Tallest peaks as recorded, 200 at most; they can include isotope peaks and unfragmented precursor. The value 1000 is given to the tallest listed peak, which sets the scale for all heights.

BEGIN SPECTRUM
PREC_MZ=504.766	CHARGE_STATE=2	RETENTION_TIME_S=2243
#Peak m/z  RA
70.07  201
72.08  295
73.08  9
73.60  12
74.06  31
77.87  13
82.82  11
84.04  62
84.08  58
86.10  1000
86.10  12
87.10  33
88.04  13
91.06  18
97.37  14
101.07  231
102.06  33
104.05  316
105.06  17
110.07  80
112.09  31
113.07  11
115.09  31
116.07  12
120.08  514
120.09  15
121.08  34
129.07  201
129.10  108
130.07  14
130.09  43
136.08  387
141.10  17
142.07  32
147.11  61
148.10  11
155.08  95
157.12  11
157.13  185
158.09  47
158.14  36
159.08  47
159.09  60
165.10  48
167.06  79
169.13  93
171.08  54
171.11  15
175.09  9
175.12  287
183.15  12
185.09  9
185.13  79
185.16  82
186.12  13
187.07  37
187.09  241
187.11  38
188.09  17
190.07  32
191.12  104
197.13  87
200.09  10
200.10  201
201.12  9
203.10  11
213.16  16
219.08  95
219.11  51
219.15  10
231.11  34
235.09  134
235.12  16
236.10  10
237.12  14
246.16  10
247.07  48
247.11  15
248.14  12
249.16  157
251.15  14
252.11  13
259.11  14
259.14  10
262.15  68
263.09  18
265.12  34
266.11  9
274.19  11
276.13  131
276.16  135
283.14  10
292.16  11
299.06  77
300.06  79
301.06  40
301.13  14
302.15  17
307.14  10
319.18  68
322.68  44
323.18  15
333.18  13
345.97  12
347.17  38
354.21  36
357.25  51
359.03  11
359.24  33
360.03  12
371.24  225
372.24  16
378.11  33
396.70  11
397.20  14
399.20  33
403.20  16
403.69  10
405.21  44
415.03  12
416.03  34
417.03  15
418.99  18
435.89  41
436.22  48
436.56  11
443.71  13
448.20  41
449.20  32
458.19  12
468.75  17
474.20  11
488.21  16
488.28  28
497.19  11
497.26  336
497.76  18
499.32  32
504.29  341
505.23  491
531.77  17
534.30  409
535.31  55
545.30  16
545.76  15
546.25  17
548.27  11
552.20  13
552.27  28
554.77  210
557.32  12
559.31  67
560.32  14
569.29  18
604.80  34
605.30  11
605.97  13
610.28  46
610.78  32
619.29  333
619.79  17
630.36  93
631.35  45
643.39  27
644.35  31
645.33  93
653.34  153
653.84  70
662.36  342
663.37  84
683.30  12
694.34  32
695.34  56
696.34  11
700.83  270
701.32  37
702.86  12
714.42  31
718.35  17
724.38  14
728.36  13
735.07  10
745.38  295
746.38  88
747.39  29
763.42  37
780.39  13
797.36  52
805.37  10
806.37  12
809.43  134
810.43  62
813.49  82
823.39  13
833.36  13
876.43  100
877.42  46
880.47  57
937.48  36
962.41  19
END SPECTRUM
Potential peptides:
  AGAFQYPVR - firm, 99%
Mods: none; Share of listed intensity explained: 32%; Backbone bonds with an ion: 8 of 8; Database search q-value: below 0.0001; Order not fixed by the main ion series: none
Fragment annotation:
175.12: y1 +R
274.19: y2 +V
371.24: y3 +P
534.30: y4 +Y
662.36: y5 +Q
809.43: y6 +F
880.47: y7 +A
937.48: y8 +G
129.07: b2 +AG
200.10: b3 +A
347.17: b4 +F
158.09: y1-NH3
354.21: y3-NH3
259.14: y4-NH3++
645.33: y5-NH3
396.70: y6-NH3++
101.07: a2
319.18: a4
276.13: int GAF
70.07: Imm-P
72.08: Imm-V
84.04: Imm-Q-NH3
112.09: Imm-R-NH3
120.08: Imm-F
136.08: Imm-Y
73.08: Imm-V isotope
121.08: Imm-F isotope
372.24: y3 isotope
535.31: y4 isotope
663.37: y5 isotope
810.43: y6 isotope

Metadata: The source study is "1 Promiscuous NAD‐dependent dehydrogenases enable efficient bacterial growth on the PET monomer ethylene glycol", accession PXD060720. The sample derives from Paracoccus denitrificans SD1. Recorded for this sample: material: cells. Proteolysis was carried out with trypsin. MS/MS on Orbitrap Exploris 480, fragmentation by HCD.